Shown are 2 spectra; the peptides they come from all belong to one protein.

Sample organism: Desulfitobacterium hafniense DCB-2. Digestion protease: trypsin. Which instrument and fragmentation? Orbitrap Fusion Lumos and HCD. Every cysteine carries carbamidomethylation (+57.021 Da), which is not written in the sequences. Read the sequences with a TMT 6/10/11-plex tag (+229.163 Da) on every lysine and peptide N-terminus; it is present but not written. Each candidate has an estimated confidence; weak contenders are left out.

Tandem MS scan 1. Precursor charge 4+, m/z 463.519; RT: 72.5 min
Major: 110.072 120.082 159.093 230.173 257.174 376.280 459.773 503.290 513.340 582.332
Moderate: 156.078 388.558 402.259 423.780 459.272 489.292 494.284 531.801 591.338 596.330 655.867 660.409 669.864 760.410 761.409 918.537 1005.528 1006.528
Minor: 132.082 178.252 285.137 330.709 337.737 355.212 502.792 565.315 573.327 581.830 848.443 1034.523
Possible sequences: {"SKEDSWFHK": 0.99}
Fragment matches:
m/z 459.773: b4(2+)
m/z 376.280: y1
m/z 513.340: y2
m/z 503.290: b5(2+)
m/z 159.093: imm. W
m/z 120.082: imm. F
m/z 110.072: imm. H
m/z 230.173: cleaved tag
m/z 257.174: y2(2+)
m/z 596.330: b6(2+)
m/z 660.409: y3
m/z 494.284: b5-H2O(2+)
m/z 402.259: b3(2+)
m/z 669.864: b7(2+)
m/z 918.537: b4
m/z 337.737: b2(2+)
m/z 330.709: y3(2+)
m/z 285.137: internal FH

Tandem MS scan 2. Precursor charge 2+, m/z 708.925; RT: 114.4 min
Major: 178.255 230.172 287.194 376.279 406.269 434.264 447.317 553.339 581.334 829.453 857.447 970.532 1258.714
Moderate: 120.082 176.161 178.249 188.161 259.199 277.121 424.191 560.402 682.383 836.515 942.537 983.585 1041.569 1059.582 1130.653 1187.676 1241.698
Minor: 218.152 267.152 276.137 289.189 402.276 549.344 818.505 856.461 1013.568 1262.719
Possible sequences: {"GFFQ[Deamidated]FIAK": 0.98}
Fragment matches:
m/z 230.172: cleaved tag
m/z 857.447: b5
m/z 447.317: y2
m/z 970.532: b6
m/z 376.279: y1
m/z 434.264: b2
m/z 287.194: b1
m/z 406.269: a2
m/z 581.334: b3
m/z 829.453: a5
m/z 553.339: a3
m/z 560.402: y3
m/z 983.585: y6
m/z 1041.569: b7
m/z 836.515: y5
m/z 942.537: a6
m/z 120.082: imm. F
m/z 259.199: a1
m/z 424.191: internal FFQ[Deamidated]
m/z 277.121: internal FQ[Deamidated]
m/z 1130.653: y7
m/z 1013.568: a7

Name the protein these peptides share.
3-chloro-4-hydroxyphenylacetate reductive dehalogenase (cprA, P81594).

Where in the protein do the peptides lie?
GFFQFIAK (114-121), SKEDSWFHK (391-399).

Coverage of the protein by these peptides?
Together they cover 17 out of 445 residues (4%).